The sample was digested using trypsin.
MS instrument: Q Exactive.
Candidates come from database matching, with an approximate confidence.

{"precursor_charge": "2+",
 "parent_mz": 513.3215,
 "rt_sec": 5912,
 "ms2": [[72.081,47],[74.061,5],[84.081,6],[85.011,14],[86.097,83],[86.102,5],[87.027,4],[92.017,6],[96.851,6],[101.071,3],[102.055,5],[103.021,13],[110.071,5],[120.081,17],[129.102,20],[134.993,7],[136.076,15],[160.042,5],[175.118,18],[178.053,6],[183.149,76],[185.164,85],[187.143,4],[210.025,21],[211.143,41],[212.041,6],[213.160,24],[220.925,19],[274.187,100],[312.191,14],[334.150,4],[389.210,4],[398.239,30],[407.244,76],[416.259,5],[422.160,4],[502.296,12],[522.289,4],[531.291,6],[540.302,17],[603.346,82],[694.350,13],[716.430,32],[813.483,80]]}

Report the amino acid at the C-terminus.
It is arginine (R).

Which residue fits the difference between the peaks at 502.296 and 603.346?
The observed gap, 101.050, agrees with the residue mass of threonine (T), 101.048.

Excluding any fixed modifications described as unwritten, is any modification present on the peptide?
No, none to report.

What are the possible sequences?
VLPLTLDVR
Confidence in the match: confident

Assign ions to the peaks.
72.081: V immonium; 74.061: T immonium; 86.097: L/I immonium; 175.118: y1; 183.149: int. LP-CO; 185.164: a2; 211.143: int. LP; 213.160: b2; 274.187: y2; 312.191: int. PLT; 389.210: y3; 398.239: y7-H2O++; 407.244: y7++; 502.296: y4; 540.302: int. PLTLD; 603.346: y5; 716.430: y6; 813.483: y7

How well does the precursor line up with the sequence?
Calc. m/z 513.3213, error +0.4 ppm.

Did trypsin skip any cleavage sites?
No missed cleavages.

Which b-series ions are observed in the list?
b2.